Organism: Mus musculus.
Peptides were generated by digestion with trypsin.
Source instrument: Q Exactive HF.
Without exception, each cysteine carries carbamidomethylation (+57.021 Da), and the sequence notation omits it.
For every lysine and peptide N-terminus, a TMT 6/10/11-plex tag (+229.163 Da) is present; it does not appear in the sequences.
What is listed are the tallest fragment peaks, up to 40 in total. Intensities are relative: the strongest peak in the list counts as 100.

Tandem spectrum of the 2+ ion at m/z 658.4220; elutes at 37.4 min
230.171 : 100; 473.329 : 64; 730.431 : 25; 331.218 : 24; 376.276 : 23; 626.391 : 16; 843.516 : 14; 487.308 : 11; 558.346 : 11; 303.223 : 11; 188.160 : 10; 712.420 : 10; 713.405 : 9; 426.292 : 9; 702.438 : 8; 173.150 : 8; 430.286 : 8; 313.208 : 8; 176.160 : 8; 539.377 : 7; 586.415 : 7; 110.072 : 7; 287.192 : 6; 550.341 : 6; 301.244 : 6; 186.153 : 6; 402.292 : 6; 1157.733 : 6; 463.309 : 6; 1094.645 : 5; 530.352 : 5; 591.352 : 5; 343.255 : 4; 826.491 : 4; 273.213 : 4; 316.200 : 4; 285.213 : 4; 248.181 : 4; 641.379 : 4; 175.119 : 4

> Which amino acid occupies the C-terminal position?
K = lysine.

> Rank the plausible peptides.
TVGATALPK
How sure: 99%
Not ruled out: -

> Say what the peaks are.
whole tag 230.171 | a(1) 303.223 | b(1) 331.218 | y(1) 376.276 | a(2) 402.292 | b(2) 430.286 | y(2) 473.329 | b(3) 487.308 | a(4) 530.352 | b(4) 558.346 | y(3) 586.415 | b(5)-H2O 641.379 | a(6) 702.438 | b(6)-H2O 712.420 | b(6) 730.431 | b(7) 843.516

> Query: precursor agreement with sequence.
The calculated m/z is 658.4211, so the error is +1.3 ppm.

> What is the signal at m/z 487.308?
The ion observed at m/z 487.308 is b(3). It represents the first 3 residues (TVG), charge 1+.